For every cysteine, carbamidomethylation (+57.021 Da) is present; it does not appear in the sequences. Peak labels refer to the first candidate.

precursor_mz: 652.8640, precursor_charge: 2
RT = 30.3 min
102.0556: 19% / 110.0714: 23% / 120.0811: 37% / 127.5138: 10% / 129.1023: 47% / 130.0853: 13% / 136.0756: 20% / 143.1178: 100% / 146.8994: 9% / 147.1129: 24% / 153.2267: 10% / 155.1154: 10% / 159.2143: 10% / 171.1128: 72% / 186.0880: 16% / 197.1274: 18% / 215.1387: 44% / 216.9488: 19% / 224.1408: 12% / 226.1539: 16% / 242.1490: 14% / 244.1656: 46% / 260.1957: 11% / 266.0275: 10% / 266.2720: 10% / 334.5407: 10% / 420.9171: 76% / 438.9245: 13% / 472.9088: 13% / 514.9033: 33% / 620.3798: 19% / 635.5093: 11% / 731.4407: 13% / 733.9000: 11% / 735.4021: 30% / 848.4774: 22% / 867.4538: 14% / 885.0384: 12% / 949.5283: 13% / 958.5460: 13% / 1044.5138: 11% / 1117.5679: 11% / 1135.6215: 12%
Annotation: 147.1129 = y1+ +K; 260.1957 = y2+ +L; 620.3798 = y5+ +VNF; 735.4021 = y6+ +D; 848.4774 = y7+ +L; 949.5283 = y8+ +T; 171.1128 = b2+ +AV; 242.1490 = b3+ +A; 129.1023 = y1-H2O+; 130.0853 = y1-NH3+; 1117.5679 = y10-NH3+; 224.1408 = b3-H2O+; 143.1178 = a2+; 120.0811 = Imm-F
Candidate: AVANTLDVNFLK - secure
Mods: none
Elemental formula: C59H97N15O18
Bond coverage: 8 of 11
From protein: AAA+ ATPase domain-containing protein (H312_01822, A0A059F184)
Protein positions: 190-201
Precursor neutral mass: 1303.713 Da
Order not fixed by the main ion series: A1-V2, V8-F10

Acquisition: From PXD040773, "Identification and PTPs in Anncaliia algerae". Source organism: Anncaliia algerae. Sample details: material: purified polar tubes from germinated spores; extract: sequential extract: 2.5% SDS, then 2.5% SDS with 100 mM DTT. The sample was digested using trypsin. The spectra come from Q Exactive HF, and fragmentation was by HCD.